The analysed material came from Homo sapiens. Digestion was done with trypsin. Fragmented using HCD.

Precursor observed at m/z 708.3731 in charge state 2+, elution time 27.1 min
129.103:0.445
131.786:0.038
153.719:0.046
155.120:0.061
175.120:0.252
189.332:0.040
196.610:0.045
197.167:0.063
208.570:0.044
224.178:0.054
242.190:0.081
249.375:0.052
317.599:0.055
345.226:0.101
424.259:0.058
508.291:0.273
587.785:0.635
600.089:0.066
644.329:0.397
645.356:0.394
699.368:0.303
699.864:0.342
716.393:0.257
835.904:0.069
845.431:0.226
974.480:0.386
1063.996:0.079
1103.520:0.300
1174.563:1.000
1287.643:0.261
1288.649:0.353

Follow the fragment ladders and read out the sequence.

The precursor, m/z 708.3731 with charge state 2+, has neutral mass 1414.732 Da.

y series, C-terminal end first, starting from the mass of water plus a proton (19.018):
y1 175.120: +156.102 = R
y3 345.226: +170.106 = possibly A + V, or G + L/I
y4 508.291: +163.065 = Y
y5 645.356: +137.065 = H
y6 716.393: +71.037 = A
y7 845.431: +129.038 = E
y8 974.480: +129.049 = possibly E
y9 1103.520: +129.040 = E
y10 1174.563: +71.043 = A
y11 1287.643: +113.080 = L/I
Last y ion to whole peptide (MH+): 128.10 = K

That gives KLAE[129.049]EAHY[170.106]R; these steps do not settle the rest. Each L may be isoleucine.

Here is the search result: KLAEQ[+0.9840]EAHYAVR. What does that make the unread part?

129.049 = Q[+0.9840] (calculated 129.043)
170.106 = AV (calculated 170.106)
Peptide mass: 1414.720 Da (calculated).

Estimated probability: 99%
Identified fragments: 1174.563 is y10, 587.785 is y10++, 644.329 is y11++, 645.356 is y5, 974.480 is y8, 1288.649 is y11 isotope, 699.864 is parent-NH3++, 699.368 is parent-H2O++, 1103.520 is y9, 508.291 is y4, 1287.643 is y11, 716.393 is y6, 175.120 is y1, 845.431 is y7, 345.226 is y3, 242.190 is b2, 424.259 is b4-H2O, 224.178 is b2-H2O